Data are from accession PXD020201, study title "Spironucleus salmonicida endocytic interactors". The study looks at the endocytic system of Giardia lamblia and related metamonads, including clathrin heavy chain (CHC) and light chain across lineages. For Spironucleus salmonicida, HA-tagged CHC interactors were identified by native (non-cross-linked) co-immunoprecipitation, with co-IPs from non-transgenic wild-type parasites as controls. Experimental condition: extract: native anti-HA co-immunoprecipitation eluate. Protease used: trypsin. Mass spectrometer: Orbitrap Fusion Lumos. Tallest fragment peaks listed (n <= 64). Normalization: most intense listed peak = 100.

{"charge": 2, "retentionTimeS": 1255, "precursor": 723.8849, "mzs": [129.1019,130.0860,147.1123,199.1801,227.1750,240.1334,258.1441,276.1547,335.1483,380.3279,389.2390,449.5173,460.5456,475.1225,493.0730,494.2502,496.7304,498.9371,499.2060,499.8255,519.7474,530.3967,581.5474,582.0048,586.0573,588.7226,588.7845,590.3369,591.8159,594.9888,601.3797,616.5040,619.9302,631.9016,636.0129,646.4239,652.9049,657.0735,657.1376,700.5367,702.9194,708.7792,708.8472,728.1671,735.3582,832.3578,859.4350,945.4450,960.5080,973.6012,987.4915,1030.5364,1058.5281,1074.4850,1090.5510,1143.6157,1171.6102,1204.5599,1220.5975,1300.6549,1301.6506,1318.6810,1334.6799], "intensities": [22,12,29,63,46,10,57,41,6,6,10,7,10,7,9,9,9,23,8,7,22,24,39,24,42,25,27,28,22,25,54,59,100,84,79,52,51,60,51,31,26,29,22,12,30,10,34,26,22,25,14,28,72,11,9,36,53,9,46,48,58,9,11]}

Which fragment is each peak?
y1 +K at 147.11, y2 +E at 276.15, y3 +I at 389.24, y8 at 960.51, y10 +ME at 1220.60, b2 +IL at 227.18, b7 at 859.44, b8 +Q at 987.49, b8 2+ at 494.25, b9 +A at 1058.53, b10 +I at 1171.61, b11 +E at 1300.65, y1-H2O at 129.10, y1-NH3 at 130.09, y2-H2O at 258.14, a2 at 199.18, a9 at 1030.54, a10 at 1143.62, b11 isotope at 1301.65

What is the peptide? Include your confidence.
ILMETRDQAIEK
Chance of being right: 99%